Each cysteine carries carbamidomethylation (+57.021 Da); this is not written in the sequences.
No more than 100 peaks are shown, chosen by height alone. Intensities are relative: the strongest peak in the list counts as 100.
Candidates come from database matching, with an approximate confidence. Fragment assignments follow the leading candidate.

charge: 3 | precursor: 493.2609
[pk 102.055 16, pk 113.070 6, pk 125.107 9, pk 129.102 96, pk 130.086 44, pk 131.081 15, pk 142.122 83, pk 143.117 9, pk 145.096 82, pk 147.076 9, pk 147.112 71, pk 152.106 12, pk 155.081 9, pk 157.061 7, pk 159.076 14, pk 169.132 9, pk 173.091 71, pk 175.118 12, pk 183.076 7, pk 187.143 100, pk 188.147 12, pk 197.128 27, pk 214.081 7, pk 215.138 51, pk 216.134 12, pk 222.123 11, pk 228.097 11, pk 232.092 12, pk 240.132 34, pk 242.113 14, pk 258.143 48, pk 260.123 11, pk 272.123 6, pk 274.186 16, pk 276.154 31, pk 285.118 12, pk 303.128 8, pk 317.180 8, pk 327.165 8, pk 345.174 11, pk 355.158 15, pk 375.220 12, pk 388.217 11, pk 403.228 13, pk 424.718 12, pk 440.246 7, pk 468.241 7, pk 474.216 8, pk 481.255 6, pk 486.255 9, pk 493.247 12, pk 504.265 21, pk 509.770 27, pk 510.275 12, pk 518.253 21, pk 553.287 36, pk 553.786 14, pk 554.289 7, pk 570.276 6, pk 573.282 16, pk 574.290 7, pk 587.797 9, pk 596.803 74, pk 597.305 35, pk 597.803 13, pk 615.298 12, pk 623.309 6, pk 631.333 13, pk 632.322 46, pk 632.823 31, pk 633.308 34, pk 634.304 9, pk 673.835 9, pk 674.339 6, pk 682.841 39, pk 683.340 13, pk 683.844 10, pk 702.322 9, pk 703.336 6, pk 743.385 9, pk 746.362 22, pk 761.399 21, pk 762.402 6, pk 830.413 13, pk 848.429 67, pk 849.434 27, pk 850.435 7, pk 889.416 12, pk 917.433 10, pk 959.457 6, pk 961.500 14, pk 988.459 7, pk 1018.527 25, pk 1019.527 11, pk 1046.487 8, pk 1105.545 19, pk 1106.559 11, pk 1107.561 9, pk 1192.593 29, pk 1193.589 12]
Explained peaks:
ion	m/z
y1	147.112
y2	276.154
y3	375.220
y4	504.265
y5	633.308
y6	761.399
y7	848.429
y7(2+)	424.718
y8(2+)	481.255
y9	1018.527
y9(2+)	509.770
y10(2+)	553.287
y11	1192.593
y11(2+)	596.803
y12(2+)	632.322
y13(2+)	682.841
b2	215.138
y1-H2O	129.102
y1-NH3	130.086
y2-H2O	258.143
y4-H2O	486.255
y5-H2O	615.298
y6-H2O	743.385
y7-H2O	830.413
y11-H2O(2+)	587.797
y12-H2O(2+)	623.309
y13-H2O(2+)	673.835
b2-H2O	197.128
a2	187.143
internal AS-CO	131.081
internal TA-CO	145.096
internal TA-H2O	155.081
internal AS	159.076
internal TA	173.091
internal SSG-H2O	214.081
internal SK	216.134
internal SSG	232.092
internal TAS-H2O	242.113
internal TAS	260.123
internal ASSG	303.128
internal SKE-H2O	327.165
internal SKE	345.174
internal SKEE	474.216
imm. E	102.055
a2 isotope	188.147
y9(2+) isotope	510.275
y10(2+) isotope	553.786
y10(2+) 2nd isotope	554.289
y11(2+) isotope	597.305
y11(2+) 2nd isotope	597.803
y12(2+) isotope	632.823
y13-H2O(2+) isotope	674.339
y13(2+) isotope	683.340
y13(2+) 2nd isotope	683.844
y6 isotope	762.402
y7 isotope	849.434
y7 2nd isotope	850.435
y9 isotope	1019.527
y11 isotope	1193.589
Rank 1: ITASSGLSKEEVEK
Certainty: 0.99
Modifications: none
Theoretical neutral mass: 1476.7672 Da
Share of listed intensity explained: 74%
Bond coverage: 13 of 13
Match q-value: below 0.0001
Protein: Chaperone protein DnaK (dnaK, A0A0K2GDF1)
Protein positions: 496-509
Taxon: Nitrospira moscoviensis
Measured neutral mass: 1476.761 Da

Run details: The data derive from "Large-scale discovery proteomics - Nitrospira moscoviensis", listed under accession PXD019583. The sample originates from Nitrospira moscoviensis. Enzymatic digestion was performed using trypsin. Instrument | Q Exactive.